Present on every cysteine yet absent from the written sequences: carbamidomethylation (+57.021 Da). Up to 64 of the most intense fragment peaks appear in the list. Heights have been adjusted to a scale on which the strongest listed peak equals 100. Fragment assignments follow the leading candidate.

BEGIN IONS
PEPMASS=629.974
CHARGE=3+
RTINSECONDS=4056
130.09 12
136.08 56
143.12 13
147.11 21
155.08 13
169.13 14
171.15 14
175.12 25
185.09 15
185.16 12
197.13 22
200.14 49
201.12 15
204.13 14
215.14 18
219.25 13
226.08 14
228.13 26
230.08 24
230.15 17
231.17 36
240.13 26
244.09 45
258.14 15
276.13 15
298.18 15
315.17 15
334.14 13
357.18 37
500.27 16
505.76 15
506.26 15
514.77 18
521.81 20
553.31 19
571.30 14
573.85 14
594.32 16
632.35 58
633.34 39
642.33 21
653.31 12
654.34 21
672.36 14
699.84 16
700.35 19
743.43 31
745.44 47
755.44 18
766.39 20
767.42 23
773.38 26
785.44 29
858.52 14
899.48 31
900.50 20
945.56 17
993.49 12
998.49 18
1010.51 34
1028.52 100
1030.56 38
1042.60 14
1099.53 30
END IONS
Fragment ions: 136.08: imm(Y) | 1099.53: y9 | 773.38: y13^2+ | 175.12: y1 | 230.08: b3 | 642.33: y11^2+ | 700.35: y12^2+ iso1 | 998.49: y8 | 699.84: y12^2+
Assignment: GGDLFDAITSTNKYTER (strong, 90%)
Modifications: none; Calculated mass: 1886.9010 Da; Share of listed intensity explained: 16%; Protein match: Serine/threonine-protein kinase DCLK1 (DCLK1, O15075); Residues: 470-486; Observed mass: 1886.900 Da

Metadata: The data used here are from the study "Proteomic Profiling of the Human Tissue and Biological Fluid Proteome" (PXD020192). The sample was obtained from Homo sapiens. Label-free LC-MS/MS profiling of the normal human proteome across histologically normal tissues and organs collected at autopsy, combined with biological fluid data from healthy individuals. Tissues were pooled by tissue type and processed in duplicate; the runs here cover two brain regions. Conditions of this sample: material: frontal cortex; clinical group: normal. Proteins were proteolysed with trypsin. Peptides were fragmented with HCD and the spectra were recorded on Q Exactive HF.